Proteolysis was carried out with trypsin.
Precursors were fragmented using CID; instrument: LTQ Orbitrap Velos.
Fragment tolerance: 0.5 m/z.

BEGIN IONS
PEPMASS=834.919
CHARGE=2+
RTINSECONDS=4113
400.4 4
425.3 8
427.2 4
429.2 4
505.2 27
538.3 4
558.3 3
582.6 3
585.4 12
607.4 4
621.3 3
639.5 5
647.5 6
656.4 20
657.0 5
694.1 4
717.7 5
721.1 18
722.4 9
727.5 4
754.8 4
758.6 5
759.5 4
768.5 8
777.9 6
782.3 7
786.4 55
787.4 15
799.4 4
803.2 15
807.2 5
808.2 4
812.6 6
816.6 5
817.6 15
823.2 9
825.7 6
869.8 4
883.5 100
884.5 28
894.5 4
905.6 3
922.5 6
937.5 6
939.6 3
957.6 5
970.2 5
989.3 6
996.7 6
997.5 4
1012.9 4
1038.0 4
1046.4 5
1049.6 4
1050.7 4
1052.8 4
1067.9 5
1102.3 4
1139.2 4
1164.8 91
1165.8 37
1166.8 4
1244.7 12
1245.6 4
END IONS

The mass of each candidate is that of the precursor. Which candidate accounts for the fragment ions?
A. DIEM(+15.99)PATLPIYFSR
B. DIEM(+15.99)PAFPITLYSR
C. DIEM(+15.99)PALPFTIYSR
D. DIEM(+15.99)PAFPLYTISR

DIEM(+15.99)PALPFTIYSR, listed as C.

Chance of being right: 0.99
Marked peaks:
* 425.3 = y3
* 505.2 = b4
* 538.3 = y4
* 621.3 = y5-H2O
* 639.5 = y5
* 656.4 = y11²⁺ or b6-NH3
* 721.1 = y12²⁺
* 786.4 = b7 or y6
* 883.5 = y7
* 884.5 = y7 iso1
* 996.7 = y8
* 997.5 = y8 iso1
* 1049.6 = y9-H2O
* 1164.8 = y10
* 1165.8 = y10 iso1
* 1244.7 = b11
* 1245.6 = b11 iso1